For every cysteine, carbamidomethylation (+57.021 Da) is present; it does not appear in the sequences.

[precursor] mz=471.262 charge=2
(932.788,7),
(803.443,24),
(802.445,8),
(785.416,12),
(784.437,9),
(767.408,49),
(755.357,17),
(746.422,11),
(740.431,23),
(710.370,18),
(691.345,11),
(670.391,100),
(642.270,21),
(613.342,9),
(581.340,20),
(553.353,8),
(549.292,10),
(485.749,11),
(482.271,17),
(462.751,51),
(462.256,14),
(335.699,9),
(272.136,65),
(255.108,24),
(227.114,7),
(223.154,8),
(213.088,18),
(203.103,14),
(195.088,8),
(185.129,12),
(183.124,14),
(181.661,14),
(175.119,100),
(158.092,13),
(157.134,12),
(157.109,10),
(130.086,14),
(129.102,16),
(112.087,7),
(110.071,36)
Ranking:
1. RDPLVADR	99%
Formula: C39H68N14O13
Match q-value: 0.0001
From protein: Possible hydrolase (atsF, Q6MX15)
Position in protein: 182-189
Taxon: Mycobacterium tuberculosis
Observed mass: 940.509 Da
Fragment matches:
(932.788,7) unassigned,
(803.443,24) unassigned,
(802.445,8) unassigned,
(785.416,12) y_7,
(784.437,9) unassigned,
(767.408,49) b_7,
(755.357,17) unassigned,
(746.422,11) unassigned,
(740.431,23) unassigned,
(710.370,18) unassigned,
(691.345,11) unassigned,
(670.391,100) y_6,
(642.270,21) unassigned,
(613.342,9) unassigned,
(581.340,20) b_5,
(553.353,8) unassigned,
(549.292,10) unassigned,
(485.749,11) unassigned,
(482.271,17) b_4,
(462.751,51) precursor-17^2+,
(462.256,14) precursor-18^2+,
(335.699,9) y_6^2+,
(272.136,65) b_2,
(255.108,24) b_2-17,
(227.114,7) unassigned,
(223.154,8) unassigned,
(213.088,18) int(DP),
(203.103,14) unassigned,
(195.088,8) unassigned,
(185.129,12) unassigned,
(183.124,14) unassigned,
(181.661,14) unassigned,
(175.119,100) y_1,
(158.092,13) y_1-17,
(157.134,12) unassigned,
(157.109,10) y_1-18,
(130.086,14) unassigned,
(129.102,16) unassigned,
(112.087,7) imm R-17,
(110.071,36) unassigned

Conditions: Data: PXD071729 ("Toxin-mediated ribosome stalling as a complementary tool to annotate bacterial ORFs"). This sample is of Mycobacterium tuberculosis H37Rv origin. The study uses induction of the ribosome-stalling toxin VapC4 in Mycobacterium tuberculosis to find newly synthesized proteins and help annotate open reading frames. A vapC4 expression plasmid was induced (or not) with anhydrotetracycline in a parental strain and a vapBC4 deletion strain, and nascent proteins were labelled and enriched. For digestion, trypsin was used. Instrument for these spectra: Orbitrap Eclipse.